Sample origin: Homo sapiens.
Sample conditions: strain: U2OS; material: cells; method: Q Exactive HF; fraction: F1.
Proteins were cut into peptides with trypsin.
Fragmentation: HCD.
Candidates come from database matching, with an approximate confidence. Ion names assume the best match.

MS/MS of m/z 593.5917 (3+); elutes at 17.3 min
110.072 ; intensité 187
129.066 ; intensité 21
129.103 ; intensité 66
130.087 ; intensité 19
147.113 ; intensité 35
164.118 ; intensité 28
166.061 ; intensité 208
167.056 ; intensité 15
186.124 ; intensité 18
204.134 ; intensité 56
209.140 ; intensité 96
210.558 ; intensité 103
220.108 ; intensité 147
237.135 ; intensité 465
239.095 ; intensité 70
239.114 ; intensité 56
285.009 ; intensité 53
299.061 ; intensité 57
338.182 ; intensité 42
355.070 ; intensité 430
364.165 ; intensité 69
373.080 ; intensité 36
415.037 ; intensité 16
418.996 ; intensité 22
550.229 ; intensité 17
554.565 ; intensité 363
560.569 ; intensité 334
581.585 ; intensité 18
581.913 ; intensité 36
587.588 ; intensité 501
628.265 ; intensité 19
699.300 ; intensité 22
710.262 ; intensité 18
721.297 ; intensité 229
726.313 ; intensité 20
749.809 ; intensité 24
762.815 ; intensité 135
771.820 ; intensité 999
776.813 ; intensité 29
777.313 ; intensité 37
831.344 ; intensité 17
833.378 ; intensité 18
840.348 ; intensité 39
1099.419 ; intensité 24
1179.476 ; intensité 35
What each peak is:
147.113  y(1)
204.134  y(2)
364.165  y(3)
550.229  y(5)
710.262  y(6)
1099.419  y(9)
628.265  y(10)^2
721.297  y(12)^2
771.820  y(13)^2
840.348  y(14)^2
560.569  y(14)^3
237.135  b(2)
338.182  b(3)
129.103  y(1)-H2O
130.087  y(1)-NH3
186.124  y(2)-H2O
762.815  y(13)-H2O^2
831.344  y(14)-H2O^2
699.300  b(12)-H2O^2
209.140  a(2)
587.588  precursor-H2O^3
239.114  internal HT
110.072  immonium H
Matches:
1) VHTGERPYEC(+57.02)GEC(+57.02)GK [85%]
2) other [15%]
Modifications: carbamidomethylation on C10 and carbamidomethylation on C13
Calculated mass: 1777.7512 Da
Mass error: +1.2 ppm
Order taken from the database: G4-E5, P7-E9, G11-E12